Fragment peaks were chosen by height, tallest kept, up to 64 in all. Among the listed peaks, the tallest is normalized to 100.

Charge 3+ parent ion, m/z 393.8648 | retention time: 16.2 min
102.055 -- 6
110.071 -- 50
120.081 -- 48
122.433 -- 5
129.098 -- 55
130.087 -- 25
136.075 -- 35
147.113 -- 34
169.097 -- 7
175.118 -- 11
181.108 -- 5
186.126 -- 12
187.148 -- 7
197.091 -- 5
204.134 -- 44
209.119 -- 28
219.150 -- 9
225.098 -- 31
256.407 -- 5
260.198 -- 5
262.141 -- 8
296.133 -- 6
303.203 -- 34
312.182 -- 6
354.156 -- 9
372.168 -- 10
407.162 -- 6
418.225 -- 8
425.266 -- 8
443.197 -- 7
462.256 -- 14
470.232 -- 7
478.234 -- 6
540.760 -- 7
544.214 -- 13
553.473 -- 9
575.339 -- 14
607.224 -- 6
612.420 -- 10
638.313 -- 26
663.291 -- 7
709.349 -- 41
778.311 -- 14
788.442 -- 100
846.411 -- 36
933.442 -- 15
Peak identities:
m/z 147.113: y1 +K
m/z 204.134: y2 +G
m/z 303.203: y3 +V
m/z 418.225: y4 +D
m/z 638.313: y6 +GY
m/z 709.349: y7 +A
m/z 846.411: y8 +H
m/z 933.442: y9 +S
m/z 540.760: y10^2 +F
m/z 130.087: y1-NH3
m/z 186.126: y2-H2O
m/z 219.150: a2
m/z 225.098: internal SH
m/z 296.133: internal SHA
m/z 354.156: internal FSH-H2O
m/z 372.168: internal FSH
m/z 110.071: immonium H
m/z 120.081: immonium F
m/z 136.075: immonium Y
Peptide: VFSHAGYDVGK (0.99)
Modified residues: none | Formula: C54H78N14O16 | Calculated monoisotopic mass: 1178.5720 Da | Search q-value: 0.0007 | Measured neutral mass: 1178.573 Da | Specificity: one end was not made by the enzyme | Residues the ladder does not order: G6-Y7

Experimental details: The sample is from Arabidopsis thaliana. Sample conditions: extract: anti-GFP immunoprecipitation. The proteins underwent trypsin digestion. The measurements were made on Orbitrap Exploris 480.